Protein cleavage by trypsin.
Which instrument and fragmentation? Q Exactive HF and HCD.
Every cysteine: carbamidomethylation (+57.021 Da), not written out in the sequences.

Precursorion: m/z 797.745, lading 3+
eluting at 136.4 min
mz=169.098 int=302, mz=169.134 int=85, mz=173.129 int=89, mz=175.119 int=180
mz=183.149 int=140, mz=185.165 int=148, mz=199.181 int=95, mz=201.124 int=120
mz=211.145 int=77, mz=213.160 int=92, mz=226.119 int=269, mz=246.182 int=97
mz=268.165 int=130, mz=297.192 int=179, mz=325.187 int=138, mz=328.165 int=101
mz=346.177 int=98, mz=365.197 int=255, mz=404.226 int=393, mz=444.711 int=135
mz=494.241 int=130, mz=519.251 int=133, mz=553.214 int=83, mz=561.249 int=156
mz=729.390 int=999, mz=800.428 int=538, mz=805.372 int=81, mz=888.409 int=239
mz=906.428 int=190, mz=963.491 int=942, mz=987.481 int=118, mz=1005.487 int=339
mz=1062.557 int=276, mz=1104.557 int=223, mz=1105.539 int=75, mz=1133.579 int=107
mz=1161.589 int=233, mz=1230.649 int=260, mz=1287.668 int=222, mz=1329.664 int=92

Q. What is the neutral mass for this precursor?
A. It is 2390.213 Da, since (m/z − 1.00728) × 3 gives that value.

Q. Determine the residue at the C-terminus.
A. Arginine [R].

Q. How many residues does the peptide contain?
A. It has 23 residues.

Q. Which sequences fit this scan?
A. KSESEPFTVVGPAVYAPLDSAAR
How sure: 99%
Alternative assignments: none found

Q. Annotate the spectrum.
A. PA internal (169.098) | TV-CO internal (173.129) | y1 (175.119) | PL-CO internal (183.149) | TV internal (201.124) | PL internal (211.145) | GPA internal (226.119) | PAV internal (268.165) | VGPA internal (325.187) | PFT-H2O internal (328.165) | PFT internal (346.177) | y7(2+) (365.197) | y4 (404.226) | b8-H2O(2+) (444.711) | b9-H2O(2+) (494.241) | y5 (519.251) | b5 (561.249) | y7 (729.390) | y8 (800.428) | b7 (805.372) | b8-H2O (888.409) | b8 (906.428) | y9 (963.491) | b9-H2O (987.481) | b9 (1005.487) | y10 (1062.557) | b10 (1104.557) | a11 (1133.579) | b11 (1161.589) | y12 (1230.649) | y13 (1287.668) | b13 (1329.664)

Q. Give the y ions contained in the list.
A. y1, y4, y5, y7, y8, y9, y10, y12 and y13.

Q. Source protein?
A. Ig-like domain-containing protein (zig-11, Q9BPN5, Caenorhabditis elegans), residues 147 to 169.

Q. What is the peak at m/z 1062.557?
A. m/z 1062.557 is labelled y10, which refers to the last 10 residues (VYAPLDSAAR), charge 1+.